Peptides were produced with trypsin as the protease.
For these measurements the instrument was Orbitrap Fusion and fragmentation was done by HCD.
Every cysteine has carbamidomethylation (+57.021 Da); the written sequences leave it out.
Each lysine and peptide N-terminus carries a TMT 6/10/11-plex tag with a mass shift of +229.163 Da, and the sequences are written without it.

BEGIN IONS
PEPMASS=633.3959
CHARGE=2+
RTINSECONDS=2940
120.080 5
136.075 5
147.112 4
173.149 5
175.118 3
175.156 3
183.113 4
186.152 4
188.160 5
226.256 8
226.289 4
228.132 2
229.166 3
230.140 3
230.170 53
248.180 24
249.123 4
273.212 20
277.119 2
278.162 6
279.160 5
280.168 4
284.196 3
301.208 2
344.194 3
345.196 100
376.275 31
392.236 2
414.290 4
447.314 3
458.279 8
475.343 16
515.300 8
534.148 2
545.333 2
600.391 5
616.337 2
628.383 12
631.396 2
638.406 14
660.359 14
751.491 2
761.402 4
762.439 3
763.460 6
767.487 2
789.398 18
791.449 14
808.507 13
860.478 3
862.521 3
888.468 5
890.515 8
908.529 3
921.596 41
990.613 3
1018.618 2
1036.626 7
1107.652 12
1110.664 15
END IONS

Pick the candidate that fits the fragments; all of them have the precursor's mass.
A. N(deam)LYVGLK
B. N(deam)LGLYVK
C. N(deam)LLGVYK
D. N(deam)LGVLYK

Result: B, N(deam)LGLYVK.

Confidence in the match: 0.99
Peaks accounted for:
* 376.275 = y1
* 475.343 = y2
* 638.406 = y3
* 751.491 = y4
* 808.507 = y5
* 921.596 = y6
* 345.196 = b1
* 458.279 = b2
* 515.300 = b3
* 628.383 = b4
* 791.449 = b5
* 890.515 = b6
* 600.391 = a4
* 862.521 = a6
* 284.196 = int. LGL
* 136.075 = imm Y
* 230.170 = whole tag